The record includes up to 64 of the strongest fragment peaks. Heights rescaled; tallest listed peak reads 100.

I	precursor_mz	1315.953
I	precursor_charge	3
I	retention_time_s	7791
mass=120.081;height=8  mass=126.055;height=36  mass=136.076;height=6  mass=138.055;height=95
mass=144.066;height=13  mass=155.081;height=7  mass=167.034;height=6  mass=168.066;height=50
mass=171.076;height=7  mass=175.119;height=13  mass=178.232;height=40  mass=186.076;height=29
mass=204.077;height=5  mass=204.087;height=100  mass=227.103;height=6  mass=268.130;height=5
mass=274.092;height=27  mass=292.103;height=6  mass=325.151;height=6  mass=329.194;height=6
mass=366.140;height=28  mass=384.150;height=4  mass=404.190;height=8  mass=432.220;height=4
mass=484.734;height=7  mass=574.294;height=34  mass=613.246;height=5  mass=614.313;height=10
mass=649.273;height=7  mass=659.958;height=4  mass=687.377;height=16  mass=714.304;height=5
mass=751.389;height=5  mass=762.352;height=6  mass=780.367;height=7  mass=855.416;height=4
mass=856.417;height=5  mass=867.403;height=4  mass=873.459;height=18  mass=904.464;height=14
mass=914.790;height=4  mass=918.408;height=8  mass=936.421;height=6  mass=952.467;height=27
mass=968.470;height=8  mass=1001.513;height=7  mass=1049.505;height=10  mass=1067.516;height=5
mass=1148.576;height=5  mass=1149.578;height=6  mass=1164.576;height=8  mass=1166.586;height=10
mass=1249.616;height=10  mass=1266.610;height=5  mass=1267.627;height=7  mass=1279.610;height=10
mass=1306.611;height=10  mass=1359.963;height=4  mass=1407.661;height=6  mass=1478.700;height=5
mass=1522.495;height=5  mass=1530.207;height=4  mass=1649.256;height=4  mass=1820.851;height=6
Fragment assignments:
  175.119 y1
  404.190 y3
  574.294 y5
  687.377 y6
  873.459 y7
  1001.513 y8
  1164.576 y9
  1279.610 y10
  1407.661 y11
  1478.700 y12
  1820.851 y15
  780.367 b6
  867.403 b7
  1067.516 b9
  1166.586 b10
  1267.627 b11
  856.417 y7-NH3
  649.273 b5-H2O
  762.352 b6-H2O
  936.421 b8-H2O
  1049.505 b9-H2O
  1148.576 b10-H2O
  1249.616 b11-H2O
  613.246 int(PEEQE)
  120.081 imm(F)
  136.076 imm(Y)
  1149.578 b10-H2O isotope
Proposed peptides:
* [Carbamidomethyl]-EQQSHLSSIVTPEEQEFVNNNAQDYQWIGLNDR	less likely
* EQQSH[Carbamidomethyl]LSSIVTPEEQEFVNNNAQDYQWIGLNDR	less likely
* E[Carbamidomethyl]QQSHLSSIVTPEEQEFVNNNAQDYQWIGLNDR	less likely
Too few site-determining ions to place the modification firmly.

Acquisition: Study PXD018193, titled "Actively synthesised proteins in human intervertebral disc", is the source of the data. The sample originates from Homo sapiens. Recorded for this sample: material: annulus fibrosus; clinical group: adolescent idiopathic scoliosis (young, non-degenerated); treatment: ex vivo explant culture with heavy arginine and lysine in hypoxia (1% oxygen); time: 7 days; medium: arginine- and lysine-free alpha-MEM with 10% dialysed FBS, Arg6 and Lys4. Protease for the digest: trypsin. Note that the data were acquired on Orbitrap Fusion Lumos with HCD fragmentation.